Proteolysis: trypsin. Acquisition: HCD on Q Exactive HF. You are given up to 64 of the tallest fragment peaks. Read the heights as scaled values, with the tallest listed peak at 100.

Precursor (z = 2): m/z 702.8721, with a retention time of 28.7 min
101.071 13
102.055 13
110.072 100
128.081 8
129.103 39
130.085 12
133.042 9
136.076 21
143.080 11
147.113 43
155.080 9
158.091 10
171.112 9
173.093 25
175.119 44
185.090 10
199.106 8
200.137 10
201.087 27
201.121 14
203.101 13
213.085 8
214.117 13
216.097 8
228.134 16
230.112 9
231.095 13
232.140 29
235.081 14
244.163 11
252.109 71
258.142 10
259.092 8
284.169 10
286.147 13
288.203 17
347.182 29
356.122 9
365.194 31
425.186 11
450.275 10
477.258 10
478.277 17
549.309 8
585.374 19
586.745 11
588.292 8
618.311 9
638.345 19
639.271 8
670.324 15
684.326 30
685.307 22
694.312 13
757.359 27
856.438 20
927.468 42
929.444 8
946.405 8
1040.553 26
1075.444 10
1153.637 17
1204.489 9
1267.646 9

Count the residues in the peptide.
Residues: 15.

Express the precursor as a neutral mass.
From (m/z − 1.00728) × 2 we get 1403.730 Da.

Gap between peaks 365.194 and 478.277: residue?
Observed 113.083, residue mass 113.084, matched to leucine or isoleucine (L/I).

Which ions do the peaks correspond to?
147.113 is y1 +K; 284.169 is y2 +H; 670.324 is y8; 757.359 is y9 +S; 856.438 is y10 +V; 927.468 is y11 +A; 1040.553 is y12 +I; 1153.637 is y13 +L; 252.109 is b2 +HN; 365.194 is b3 +L; 478.277 is b4 +I; 549.309 is b5 +A; 129.103 is y1-H2O; 130.085 is y1-NH3; 235.081 is b2-NH3; 347.182 is b3-H2O; 171.112 is internal AV; 200.137 is internal NL-CO; 216.097 is internal GAS; 228.134 is internal NL; 110.072 is imm. H

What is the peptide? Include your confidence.
* HNLIAVSGGGASGHK (0.99)

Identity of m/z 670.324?
The identity of the m/z 670.324 peak is y8: the last 8 residues (GGGASGHK), charge 1+.

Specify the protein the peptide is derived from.
Probable calcium-binding mitochondrial carrier K02F3.2 (K02F3.2, Q21153, Caenorhabditis elegans), residues 241 to 255.

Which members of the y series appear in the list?
y1, y2, y8, y9, y10, y11, y12 and y13.